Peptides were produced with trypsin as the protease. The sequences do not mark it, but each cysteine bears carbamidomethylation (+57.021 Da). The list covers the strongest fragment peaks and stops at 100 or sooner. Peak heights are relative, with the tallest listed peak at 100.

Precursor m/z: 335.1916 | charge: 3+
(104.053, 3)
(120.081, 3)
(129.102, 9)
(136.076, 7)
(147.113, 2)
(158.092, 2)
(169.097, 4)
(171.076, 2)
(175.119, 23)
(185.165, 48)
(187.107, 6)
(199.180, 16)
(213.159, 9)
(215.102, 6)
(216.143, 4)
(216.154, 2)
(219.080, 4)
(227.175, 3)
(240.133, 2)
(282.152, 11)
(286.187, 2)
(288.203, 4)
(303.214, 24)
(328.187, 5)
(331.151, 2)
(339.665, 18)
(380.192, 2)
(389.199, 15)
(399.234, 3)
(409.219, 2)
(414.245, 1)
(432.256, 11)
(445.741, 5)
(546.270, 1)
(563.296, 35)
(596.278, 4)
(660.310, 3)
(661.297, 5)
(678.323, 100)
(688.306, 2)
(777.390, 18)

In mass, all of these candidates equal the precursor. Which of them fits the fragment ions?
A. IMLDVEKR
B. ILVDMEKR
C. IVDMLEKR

ILVDMEKR, labeled B.

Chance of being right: 0.99
Explained peaks: y1 at 175.12, y2 at 303.21, y3 at 432.26, y4 at 563.30, y4^2+ at 282.15, y5 at 678.32, y5^2+ at 339.67, y6 at 777.39, y6^2+ at 389.20, y7^2+ at 445.74, b2 at 227.18, y1-NH3 at 158.09, y2-NH3 at 286.19, y3-H2O at 414.25, y4-NH3 at 546.27, y5-H2O at 660.31, y5-NH3 at 661.30, y5-NH3^2+ at 331.15, y6-H2O^2+ at 380.19, a2 at 199.18, internal LV-CO at 185.17, internal VD-CO at 187.11, internal LV at 213.16, internal VD at 215.10, internal LVD at 328.19, imm. M at 104.05